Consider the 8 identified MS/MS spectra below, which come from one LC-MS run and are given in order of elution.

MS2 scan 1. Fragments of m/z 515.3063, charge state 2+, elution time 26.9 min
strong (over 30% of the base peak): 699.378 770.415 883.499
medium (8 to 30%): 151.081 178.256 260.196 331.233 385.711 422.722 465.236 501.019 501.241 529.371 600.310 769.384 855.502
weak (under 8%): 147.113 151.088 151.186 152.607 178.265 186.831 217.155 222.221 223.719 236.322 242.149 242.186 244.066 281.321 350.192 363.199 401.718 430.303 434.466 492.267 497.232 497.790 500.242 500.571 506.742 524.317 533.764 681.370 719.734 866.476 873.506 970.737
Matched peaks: y1 147.113; y2 260.196; y3 331.233; y4 430.303; y5 529.371; y8 873.506; b4 501.241; b5 600.310; b6 699.378; b6^2 350.192; b7 770.415; b7^2 385.711; b8 883.499; y2-18 242.186; b6-18 681.370; b8-17 866.476; a8 855.502
Leading candidate: RTNEVVAIK (99%)
Calculated mass: 1028.5978 Da
Error: +0.2 ppm
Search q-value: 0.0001
Precursor neutral mass: 1028.598 Da

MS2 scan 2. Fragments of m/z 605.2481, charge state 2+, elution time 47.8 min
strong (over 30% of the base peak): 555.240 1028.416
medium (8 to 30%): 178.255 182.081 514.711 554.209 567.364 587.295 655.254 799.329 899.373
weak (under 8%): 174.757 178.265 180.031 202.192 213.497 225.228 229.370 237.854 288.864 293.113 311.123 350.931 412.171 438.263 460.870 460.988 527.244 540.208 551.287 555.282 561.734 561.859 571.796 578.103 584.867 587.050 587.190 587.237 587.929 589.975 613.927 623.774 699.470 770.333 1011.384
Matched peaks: y1 182.081; y2 311.123; y4 554.209; y5 655.254; b5 555.240; b7 770.333; b8 899.373; b9 1028.416; y2-18 293.113; b9-17 1011.384; a5 527.244
Leading candidate: NPDDITNEEY (99%)
Calculated mass: 1208.4833 Da
Error: -1.4 ppm
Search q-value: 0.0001
Precursor neutral mass: 1208.482 Da

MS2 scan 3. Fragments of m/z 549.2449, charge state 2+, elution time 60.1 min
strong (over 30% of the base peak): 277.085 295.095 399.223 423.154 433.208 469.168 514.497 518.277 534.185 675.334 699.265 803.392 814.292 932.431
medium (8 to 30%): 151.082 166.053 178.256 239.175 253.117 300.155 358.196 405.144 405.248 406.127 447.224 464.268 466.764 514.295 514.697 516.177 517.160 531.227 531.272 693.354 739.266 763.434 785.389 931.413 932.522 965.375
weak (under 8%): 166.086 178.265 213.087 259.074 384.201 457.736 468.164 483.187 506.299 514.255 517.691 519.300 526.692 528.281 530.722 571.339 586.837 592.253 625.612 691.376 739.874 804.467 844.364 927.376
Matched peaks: y1 166.053; y2 295.095; y3 423.154; y5 699.265; y6 814.292; y7 927.376; b4 399.223; b6 675.334; b7 803.392; b8 932.431; y2-18 277.085; y3-18 405.144; y3-17 406.127; y4-18 534.185; b5-18 528.281; b7-18 785.389; int. ALD 300.155; int. ALDF 447.224
Leading candidate: VALDFEQEM(+15.99) (99%)
Calculated mass: 1096.4747 Da
Error: +0.5 ppm
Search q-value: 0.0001
Precursor neutral mass: 1096.475 Da

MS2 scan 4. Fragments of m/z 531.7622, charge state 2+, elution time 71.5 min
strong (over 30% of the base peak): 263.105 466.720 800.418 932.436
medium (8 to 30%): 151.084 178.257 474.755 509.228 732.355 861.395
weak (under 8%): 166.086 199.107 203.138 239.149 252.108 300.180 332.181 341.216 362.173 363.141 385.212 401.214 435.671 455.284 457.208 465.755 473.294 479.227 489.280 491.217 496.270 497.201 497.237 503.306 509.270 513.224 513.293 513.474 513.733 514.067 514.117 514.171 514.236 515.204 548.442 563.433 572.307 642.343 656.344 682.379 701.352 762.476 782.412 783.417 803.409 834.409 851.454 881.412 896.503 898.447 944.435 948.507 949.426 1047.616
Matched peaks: y2 263.105; y3 362.173; y4 491.217; b5 572.307; b6 701.352; b7 800.418; y2-64 199.107; y8-64 851.454; b7-18 782.412
Leading candidate: FPVEVEVPM(+15.99) (90%)
Calculated mass: 1061.5103 Da
Error: -0.5 ppm
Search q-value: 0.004
Precursor neutral mass: 1061.510 Da
Probably mixed in: FPESSAIEAL, charge 2, m/z 532.27; its peaks: y2 203.138; y3 332.181; b7 732.355; b8 861.395; b9 932.436

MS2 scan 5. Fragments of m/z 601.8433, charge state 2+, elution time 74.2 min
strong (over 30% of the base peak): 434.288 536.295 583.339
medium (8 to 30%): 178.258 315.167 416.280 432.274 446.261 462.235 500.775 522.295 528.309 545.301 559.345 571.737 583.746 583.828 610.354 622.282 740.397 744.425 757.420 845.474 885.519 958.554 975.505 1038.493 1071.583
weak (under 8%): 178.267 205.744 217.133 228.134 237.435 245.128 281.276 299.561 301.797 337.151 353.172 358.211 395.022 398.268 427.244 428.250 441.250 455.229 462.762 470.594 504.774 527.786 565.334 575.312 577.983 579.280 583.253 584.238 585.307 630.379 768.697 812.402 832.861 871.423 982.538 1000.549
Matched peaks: y4 446.261; y5 559.345; y6 630.379; y7 744.425; y8 845.474; y9 958.554; y10^2 528.309; b2 245.128; b3 358.211; b7 757.420; b8 885.519; b9 1000.549; b9^2 500.775; b10 1071.583; b10^2 536.295; y4-18 428.250; b4-18 441.250; b7-17 740.397; b9-18 982.538; b10-17^2 527.786; a2 217.133; int. KDA 315.167; int. PLTNAI 610.354
Leading candidate: FPLTNAIKDAL (99%)
Calculated mass: 1201.6707 Da
Error: +1.1 ppm
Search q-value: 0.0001
Precursor neutral mass: 1201.672 Da

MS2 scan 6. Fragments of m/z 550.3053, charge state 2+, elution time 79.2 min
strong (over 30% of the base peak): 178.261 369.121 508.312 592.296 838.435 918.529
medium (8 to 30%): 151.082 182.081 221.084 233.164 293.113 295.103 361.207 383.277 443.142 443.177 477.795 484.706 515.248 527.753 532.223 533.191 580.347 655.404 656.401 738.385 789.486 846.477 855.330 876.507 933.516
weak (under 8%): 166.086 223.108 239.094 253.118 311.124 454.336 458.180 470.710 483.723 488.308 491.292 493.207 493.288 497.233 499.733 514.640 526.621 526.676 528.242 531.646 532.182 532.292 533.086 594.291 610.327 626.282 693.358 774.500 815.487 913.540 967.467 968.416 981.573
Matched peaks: y1 182.081; y2 311.124; y5 592.296; b5 508.312; b8 789.486; b9 918.529; y2-18 293.113
Leading candidate: LPLPSPALEY (90%)
Calculated mass: 1098.5961 Da
Error: -0.1 ppm
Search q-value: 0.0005
Precursor neutral mass: 1098.596 Da

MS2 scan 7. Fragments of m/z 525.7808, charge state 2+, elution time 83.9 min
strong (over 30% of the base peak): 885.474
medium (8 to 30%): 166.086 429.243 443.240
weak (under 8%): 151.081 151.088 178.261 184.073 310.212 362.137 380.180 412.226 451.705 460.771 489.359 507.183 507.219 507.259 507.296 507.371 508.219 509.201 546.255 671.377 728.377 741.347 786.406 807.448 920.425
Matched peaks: y1 166.086; y3 380.180; y6 741.347; b3 310.212; b6 671.377; b7 786.406; b8 885.474; y4-18 509.201; int. M(+15.99)DV 362.137
Leading candidate: IPVTIM(+15.99)DVF (99%)
Calculated mass: 1049.5467 Da
Error: +0.3 ppm
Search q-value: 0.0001
Precursor neutral mass: 1049.547 Da

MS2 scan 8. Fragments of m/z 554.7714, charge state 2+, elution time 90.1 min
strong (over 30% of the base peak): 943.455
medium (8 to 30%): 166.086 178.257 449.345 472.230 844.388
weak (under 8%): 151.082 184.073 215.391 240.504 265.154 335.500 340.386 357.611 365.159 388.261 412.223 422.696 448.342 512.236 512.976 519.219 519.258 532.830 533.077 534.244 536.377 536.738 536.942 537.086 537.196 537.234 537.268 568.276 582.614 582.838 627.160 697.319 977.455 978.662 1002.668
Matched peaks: y1 166.086; y2 265.154; y3 412.223; b5 568.276; b6 697.319; b7 844.388; b8 943.455
Leading candidate: FPPPEEFVF (99%)
Calculated mass: 1107.5277 Da
Error: +0.5 ppm
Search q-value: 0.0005
Precursor neutral mass: 1107.528 Da

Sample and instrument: Biological source: Homo sapiens. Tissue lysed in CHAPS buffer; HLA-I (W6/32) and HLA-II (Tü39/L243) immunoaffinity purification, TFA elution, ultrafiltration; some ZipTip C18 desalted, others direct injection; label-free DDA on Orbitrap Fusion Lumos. Sample conditions: material: brain tumor tissue; clinical group: medulloblastoma; extract: HLA class I immunoprecipitation (W6/32). Take into account that no protease digestion was applied to these peptides. MS instrument: Orbitrap Fusion Lumos | fragmentation: CID.